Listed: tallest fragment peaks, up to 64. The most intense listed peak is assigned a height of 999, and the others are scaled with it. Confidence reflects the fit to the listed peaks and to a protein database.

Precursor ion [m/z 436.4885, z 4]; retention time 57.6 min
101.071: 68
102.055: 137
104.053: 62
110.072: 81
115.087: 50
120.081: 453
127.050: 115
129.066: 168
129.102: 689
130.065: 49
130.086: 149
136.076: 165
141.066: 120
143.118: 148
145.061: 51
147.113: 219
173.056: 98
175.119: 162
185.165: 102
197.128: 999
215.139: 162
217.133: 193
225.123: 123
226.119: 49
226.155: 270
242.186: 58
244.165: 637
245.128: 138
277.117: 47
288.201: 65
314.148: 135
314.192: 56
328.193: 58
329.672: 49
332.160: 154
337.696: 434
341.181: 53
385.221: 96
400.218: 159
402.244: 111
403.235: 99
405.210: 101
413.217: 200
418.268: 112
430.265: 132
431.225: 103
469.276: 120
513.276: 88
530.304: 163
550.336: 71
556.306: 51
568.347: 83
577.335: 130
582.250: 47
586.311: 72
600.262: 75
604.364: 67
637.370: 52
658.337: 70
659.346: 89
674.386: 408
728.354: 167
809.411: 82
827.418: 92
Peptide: ELGDSPKDKVPFSVPK
Reliability: 0.90
Chemical formula: C79H127N19O25
Calculated mass: 1741.9251 Da
Precursor mass error: -0.1 ppm
Backbone bonds with an ion: 5 of 15
Protein match: Interferon-induced 35 kDa protein (IFI35, P80217)
Position in protein: 32-47
Protein's organism: Homo sapiens
Neutral mass: 1741.925 Da
Residues whose order the peaks leave open: E1-V10, S13-V14
Annotated peaks: 129.102 y1-H2O | 244.165 y2 | 120.081 immonium F | 337.696 y6(2+) | 674.386 y6 | 226.155 y2-H2O | 147.113 y1 | 215.139 a2 | 332.160 int. PFS | 130.086 y1-NH3 | 102.055 a1 | 314.148 int. PFS-H2O | 430.265 y4 | 577.335 y5 | 225.123 b2-H2O | 469.276 int. PKDK | 431.225 int. VPFS | 568.347 int. PKDKV | 341.181 int. PKD

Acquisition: Sampled organism(s): Homo sapiens. Sample details: material: peripheral blood mononuclear cells; treatment: inflammatory stimulation plus dexamethasone; extract: cytoplasmic proteins. Digest: trypsin. The data were collected using HCD fragmentation.